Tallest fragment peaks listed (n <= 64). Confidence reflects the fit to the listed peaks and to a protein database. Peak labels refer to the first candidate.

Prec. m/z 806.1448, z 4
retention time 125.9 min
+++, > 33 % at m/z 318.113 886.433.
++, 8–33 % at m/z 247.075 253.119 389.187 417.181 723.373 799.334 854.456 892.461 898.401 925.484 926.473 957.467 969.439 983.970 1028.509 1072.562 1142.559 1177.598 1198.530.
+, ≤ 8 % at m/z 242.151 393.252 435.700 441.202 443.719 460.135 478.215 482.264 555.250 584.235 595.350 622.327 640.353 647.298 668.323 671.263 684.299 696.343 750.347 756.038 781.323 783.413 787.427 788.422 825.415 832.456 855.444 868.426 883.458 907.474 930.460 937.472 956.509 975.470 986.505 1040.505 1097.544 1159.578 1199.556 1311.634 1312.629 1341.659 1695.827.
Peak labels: y3+ (393.25), y5+ (622.33), y6+ (723.37), y7+ (886.43), y7++ (443.72), y8+ (957.47), y9+ (1028.51), y10+ (1142.56), y15+ (1695.83), b4+ (584.24), b5+ (671.26), b6+ (799.33), b7+ (898.40), b8+ (969.44), b11+ (1198.53), b12+ (1311.63), b17++ (926.47), b18++ (983.97), b19++ (1040.51), b20++ (1097.54), y7-H2O+ (868.43), b6-H2O+ (781.32), b10-H2O++ (555.25), b12-H2O++ (647.30), b18-NH3++ (975.47), b22-H2O++ (1159.58), int GAL (242.15), int PLDD (441.20)
Proposed peptide: MWHESQVATGALSKPLDDLNAAYTNDFVK
Conf.: 0.99
Not ruled out: nothing close
Modifications: none | Elemental formula: C143H217N37O46S | Theoretical neutral mass: 3220.5499 Da | Error: +0.1 ppm | Share of listed intensity explained: 40% | Neutral mass: 3220.550 Da | Order not fixed by the main ion series: M1-E4, T9-A11, S13-K14, P15-D17, N25-D26, F27-K29

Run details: Digestion: trypsin. These spectra were measured on Q Exactive.